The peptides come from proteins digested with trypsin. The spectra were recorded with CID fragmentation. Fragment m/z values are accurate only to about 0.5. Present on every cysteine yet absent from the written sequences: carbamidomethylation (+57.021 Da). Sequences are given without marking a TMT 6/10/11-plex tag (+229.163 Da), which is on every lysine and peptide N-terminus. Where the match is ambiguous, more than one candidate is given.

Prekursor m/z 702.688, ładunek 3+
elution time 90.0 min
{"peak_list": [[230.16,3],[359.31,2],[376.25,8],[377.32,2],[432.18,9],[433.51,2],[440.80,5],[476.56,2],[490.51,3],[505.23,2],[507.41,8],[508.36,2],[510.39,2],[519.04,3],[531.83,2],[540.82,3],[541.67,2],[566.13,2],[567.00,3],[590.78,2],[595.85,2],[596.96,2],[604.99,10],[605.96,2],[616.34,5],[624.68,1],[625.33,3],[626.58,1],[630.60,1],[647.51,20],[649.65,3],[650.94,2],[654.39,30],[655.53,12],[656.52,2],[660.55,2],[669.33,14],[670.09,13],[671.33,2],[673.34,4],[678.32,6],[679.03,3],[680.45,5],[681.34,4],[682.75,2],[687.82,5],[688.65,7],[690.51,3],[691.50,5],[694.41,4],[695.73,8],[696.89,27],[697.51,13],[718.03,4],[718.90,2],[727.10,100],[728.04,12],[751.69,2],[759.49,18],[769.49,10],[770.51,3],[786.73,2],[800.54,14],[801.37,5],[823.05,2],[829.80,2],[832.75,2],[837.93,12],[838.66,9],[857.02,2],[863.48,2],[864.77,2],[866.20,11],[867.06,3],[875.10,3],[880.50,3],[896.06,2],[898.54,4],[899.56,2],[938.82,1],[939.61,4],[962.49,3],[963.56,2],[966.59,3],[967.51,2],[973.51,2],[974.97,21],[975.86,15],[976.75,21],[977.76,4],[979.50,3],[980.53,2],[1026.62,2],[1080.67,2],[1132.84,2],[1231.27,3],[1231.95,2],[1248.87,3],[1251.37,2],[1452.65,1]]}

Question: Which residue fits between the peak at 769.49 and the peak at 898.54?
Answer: Here the gap is 129.05, a match for glutamate (E) with its residue mass of 129.04.

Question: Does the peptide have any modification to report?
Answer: No, none.

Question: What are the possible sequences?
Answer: SDREYVTQEDFMK - 99%

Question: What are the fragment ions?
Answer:
y1	376.25
y2	507.41
y3	654.39
y4	769.49
y5	898.54
y11^2+	837.93
b2	432.18
b6	979.50
b7^2+	540.82
b9^2+	669.33
b10	1452.65
b10^2+	727.10
b11^2+	800.54
b12^2+	866.20
b6-17	962.49
b8-18^2+	595.85
b8^2+ or y8-18^2+	604.99
p-18^3+	696.89
y1 isotope	377.32
y2 isotope	508.36
y3 isotope	655.53
y4 isotope	770.51
y5 isotope	899.56
b6-17 isotope	963.56
b6 isotope	980.53

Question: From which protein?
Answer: 26S proteasome regulatory subunit 10B (PSMC6, A0A671TXD8), residues 376 to 388.